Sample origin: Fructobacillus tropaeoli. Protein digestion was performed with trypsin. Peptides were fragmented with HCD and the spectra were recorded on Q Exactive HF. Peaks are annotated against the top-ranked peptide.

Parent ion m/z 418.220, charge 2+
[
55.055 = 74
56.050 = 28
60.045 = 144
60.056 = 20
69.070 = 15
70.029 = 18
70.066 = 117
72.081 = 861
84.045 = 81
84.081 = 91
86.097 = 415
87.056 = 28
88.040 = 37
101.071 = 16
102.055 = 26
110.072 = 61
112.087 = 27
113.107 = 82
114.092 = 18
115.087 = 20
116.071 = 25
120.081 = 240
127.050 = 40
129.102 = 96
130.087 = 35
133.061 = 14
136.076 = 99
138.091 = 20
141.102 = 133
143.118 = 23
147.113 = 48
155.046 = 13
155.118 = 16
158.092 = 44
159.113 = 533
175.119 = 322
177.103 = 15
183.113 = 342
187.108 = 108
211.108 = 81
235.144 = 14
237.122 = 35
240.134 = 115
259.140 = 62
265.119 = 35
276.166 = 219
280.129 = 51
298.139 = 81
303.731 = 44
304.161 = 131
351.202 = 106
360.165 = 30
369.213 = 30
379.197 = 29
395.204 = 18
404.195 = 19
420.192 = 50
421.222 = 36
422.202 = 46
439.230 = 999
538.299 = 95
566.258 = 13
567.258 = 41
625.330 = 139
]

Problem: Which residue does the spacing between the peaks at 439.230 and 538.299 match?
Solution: The gap amounts to 99.069; the matching residue is valine (V) at residue mass 99.068.

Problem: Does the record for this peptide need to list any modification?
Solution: Yes. To report: cyclisation to pyroglutamate on the N-terminus.

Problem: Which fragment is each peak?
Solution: {"y1 +R": 175.119, "y2 +T": 276.166, "y3 +Y": 439.230, "y4 +V": 538.299, "y5 +S": 625.330, "b2 +(pyro)-QV": 211.108, "b3 +S": 298.139, "y1-NH3": 158.092, "y2-NH3": 259.140, "y3-H2O": 421.222, "y3-NH3": 422.202, "y5-H2O²⁺": 304.161, "b3-H2O": 280.129, "b4-H2O": 379.197, "a1": 84.045, "a2": 183.113, "int VS-CO": 159.113, "int VS": 187.108, "int YT-CO": 237.122, "int YT": 265.119, "Imm-S": 60.045, "Imm-V": 72.081, "Imm-Q": 101.071, "Imm-R-NH3": 112.087, "Imm-Y": 136.076}

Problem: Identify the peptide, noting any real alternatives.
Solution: (pyro)-QVSVYTR
Chance of being right: 99%

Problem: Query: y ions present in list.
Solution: y1, y2, y3, y4 and y5.